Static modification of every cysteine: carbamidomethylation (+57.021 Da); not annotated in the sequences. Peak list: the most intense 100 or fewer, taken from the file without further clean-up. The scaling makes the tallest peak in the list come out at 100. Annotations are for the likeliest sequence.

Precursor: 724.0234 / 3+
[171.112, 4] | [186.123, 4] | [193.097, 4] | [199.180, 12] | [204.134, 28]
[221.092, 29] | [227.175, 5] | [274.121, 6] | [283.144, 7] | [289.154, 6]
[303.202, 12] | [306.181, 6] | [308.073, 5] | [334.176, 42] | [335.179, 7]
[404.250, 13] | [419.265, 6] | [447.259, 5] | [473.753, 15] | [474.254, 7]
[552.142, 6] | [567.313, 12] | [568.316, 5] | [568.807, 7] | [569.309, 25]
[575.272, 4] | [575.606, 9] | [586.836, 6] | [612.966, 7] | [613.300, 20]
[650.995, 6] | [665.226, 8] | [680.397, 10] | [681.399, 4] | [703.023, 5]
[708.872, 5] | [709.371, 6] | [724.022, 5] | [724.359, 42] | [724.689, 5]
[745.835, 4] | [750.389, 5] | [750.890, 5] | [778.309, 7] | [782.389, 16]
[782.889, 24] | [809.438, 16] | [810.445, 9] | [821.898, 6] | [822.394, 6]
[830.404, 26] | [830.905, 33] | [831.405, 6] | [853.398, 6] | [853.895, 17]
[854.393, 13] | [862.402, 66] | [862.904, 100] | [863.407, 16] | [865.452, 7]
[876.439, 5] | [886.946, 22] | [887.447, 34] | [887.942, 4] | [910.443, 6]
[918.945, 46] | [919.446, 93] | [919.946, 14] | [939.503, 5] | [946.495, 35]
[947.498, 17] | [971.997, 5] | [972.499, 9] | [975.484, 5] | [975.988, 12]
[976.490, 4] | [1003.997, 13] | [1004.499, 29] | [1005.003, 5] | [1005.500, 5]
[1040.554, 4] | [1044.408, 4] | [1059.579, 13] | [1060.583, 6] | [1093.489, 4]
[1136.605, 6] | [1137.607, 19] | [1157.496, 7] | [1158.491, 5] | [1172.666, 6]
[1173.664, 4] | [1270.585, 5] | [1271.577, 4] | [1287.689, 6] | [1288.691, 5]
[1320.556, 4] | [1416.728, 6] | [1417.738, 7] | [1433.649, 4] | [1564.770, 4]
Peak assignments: 171.112 [internal-GI], 186.123 [y(2)-H2O+], 193.097 [a(2)+], 199.180 [internal-II-CO], 204.134 [y(2)+], 221.092 [b(2)+], 227.175 [internal-II], 274.121 [internal-IC], 303.202 [y(3)+], 306.181 [a(3)+], 308.073 [internal-CM[+15.9949]], 334.176 [b(3)+], 335.179 [b(3)+ iso1], 404.250 [y(4)+], 419.265 [a(4)+], 447.259 [b(4)+], 473.753 [y(8)++], 474.254 [y(8)++ iso1], 552.142 [internal-CM[+15.9949]ED], 567.313 [y(5)+], 568.316 [y(5)+ iso1], 586.836 [y(10)++], 612.966 [y(15)+++], 680.397 [y(6)+], 681.399 [y(6)+ iso1], 708.872 [y(12)++], 709.371 [y(12)++ iso1], 724.022 [prec+++], 745.835 [b(12)++], 750.389 [y(13)-CH4SO++], 750.890 [y(13)-CH4SO++ iso1], 782.389 [y(13)++], 782.889 [y(13)++ iso1], 809.438 [y(7)+], 810.445 [y(7)+ iso1], 830.404 [y(14)-CH4SO++], 830.905 [y(14)-CH4SO++ iso1], 831.405 [y(14)-CH4SO++ iso2], 853.398 [y(14)-H2O++], 853.895 [y(14)-NH3++], 854.393 [y(14)-NH3++ iso1], 862.402 [y(14)++], 862.904 [y(14)++ iso1], 863.407 [y(14)++ iso2], 886.946 [y(15)-CH4SO++], 887.447 [y(15)-CH4SO++ iso1], 887.942 [y(15)-CH4SO++ iso2], 918.945 [y(15)++], 919.446 [y(15)++ iso1], 919.946 [y(15)++ iso2], 946.495 [y(8)+], 947.498 [y(8)+ iso1], 971.997 [y(17)-CH4SO++], 972.499 [y(17)-CH4SO++ iso1], 975.484 [y(16)++], 975.988 [y(16)++ iso1], 976.490 [y(16)++ iso2], 1003.997 [y(17)++], 1004.499 [y(17)++ iso1], 1005.003 [y(17)++ iso2], 1005.500 [y(17)++ iso3], 1059.579 [y(9)+], 1060.583 [y(9)+ iso1], 1172.666 [y(10)+], 1173.664 [y(10)+ iso1], 1287.689 [y(11)+], 1288.691 [y(11)+ iso1], 1416.728 [y(12)+], 1417.738 [y(12)+ iso1]
Best hit: YGIICM[+15.9949]EDLIHEIYTVGK
Est. probability: 0.99
Mods: oxidation on M6; Calculated monoisotopic mass: 2169.0486 Da; Share of listed intensity explained: 80%; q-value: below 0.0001; From protein: Large ribosomal subunit protein uL30 (RPL7, P18124); Taxon: Homo sapiens; Precursor neutral mass: 2169.048 Da; Order not shown by the fragments: G17-K18

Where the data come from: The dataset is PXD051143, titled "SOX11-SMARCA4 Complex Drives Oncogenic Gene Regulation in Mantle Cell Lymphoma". Sample from Homo sapiens. The sample: strain: JVM2; material: nuclear protein extract; genotype: BioID2-SOX11 fusion; treatment: doxycycline 0.1 ug/mL and biotin 50 uM; time: 24 h; extract: streptavidin pull-down of biotinylated proteins. Digested with trypsin. Instrument and fragmentation method: Orbitrap Fusion Lumos, HCD.